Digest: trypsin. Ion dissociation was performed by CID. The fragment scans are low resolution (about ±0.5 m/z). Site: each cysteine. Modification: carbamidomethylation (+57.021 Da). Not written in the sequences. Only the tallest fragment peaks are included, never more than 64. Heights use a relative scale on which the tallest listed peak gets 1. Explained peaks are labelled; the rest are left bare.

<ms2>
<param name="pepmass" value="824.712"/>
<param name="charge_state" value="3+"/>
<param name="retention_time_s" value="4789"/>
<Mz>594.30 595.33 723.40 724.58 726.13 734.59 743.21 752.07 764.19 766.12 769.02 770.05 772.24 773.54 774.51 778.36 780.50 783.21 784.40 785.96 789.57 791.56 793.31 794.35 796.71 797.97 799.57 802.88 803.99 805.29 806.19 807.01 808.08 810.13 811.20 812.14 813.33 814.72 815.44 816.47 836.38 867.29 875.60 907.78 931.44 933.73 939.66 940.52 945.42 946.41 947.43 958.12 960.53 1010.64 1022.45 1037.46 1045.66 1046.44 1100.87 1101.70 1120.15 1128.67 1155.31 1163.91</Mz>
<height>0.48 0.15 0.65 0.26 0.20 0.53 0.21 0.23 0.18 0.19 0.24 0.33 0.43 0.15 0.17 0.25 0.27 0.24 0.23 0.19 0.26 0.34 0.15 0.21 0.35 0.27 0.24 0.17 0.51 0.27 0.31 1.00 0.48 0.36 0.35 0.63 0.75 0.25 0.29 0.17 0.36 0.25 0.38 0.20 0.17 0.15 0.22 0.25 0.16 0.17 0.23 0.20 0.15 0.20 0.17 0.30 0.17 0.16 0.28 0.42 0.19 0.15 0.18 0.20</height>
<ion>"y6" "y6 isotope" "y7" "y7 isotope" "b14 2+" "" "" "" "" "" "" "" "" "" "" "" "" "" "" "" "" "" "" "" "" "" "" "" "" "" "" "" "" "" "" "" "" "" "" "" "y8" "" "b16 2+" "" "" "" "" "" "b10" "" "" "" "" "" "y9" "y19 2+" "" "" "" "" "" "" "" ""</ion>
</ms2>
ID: VELGTGTTDANM(ox)DEWLEGTAFAK
How sure: 90%
Modifications: oxidation on M12; Intensity explained: 17%; Bonds covered: 6 of 22